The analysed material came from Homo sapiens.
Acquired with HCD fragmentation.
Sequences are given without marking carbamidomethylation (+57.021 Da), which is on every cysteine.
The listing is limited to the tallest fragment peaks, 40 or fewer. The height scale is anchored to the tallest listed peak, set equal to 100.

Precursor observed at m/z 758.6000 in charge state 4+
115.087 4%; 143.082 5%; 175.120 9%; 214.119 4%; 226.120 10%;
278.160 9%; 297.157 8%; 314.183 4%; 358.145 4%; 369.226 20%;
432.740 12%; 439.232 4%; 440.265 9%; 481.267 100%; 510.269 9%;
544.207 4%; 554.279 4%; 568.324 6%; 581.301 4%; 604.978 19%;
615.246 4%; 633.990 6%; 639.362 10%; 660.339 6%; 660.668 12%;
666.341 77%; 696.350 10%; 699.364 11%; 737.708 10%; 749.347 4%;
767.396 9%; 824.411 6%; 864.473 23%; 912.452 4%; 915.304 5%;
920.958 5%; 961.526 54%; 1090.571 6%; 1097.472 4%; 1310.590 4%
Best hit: (carb)-DSEETRAAAPQAWAGPMEEPPQAQAPPR
Est. probability: 0.90
Elemental formula: C128H195N39O45S
Calculated monoisotopic mass: 3030.3890 Da
Mass error: -6.0 ppm
Matched intensity: 56%
Neutral mass: 3030.371 Da
Residues the ladder does not order: D1-E18, P21-Q22
Peak labels: internal-AA-CO = 115.09, internal-AA = 143.08, y1 = 175.12, internal-AAA = 214.12, internal-PQ = 226.12, internal-APQ = 297.16, internal-PME = 358.15, y3 = 369.23, y8 2+ = 432.74, y4 = 440.27, y9 2+ = 481.27, internal-PQAWA = 554.28, y5 = 568.32, y6 = 639.36, y8 = 864.47, y9 = 961.53, y10 = 1090.57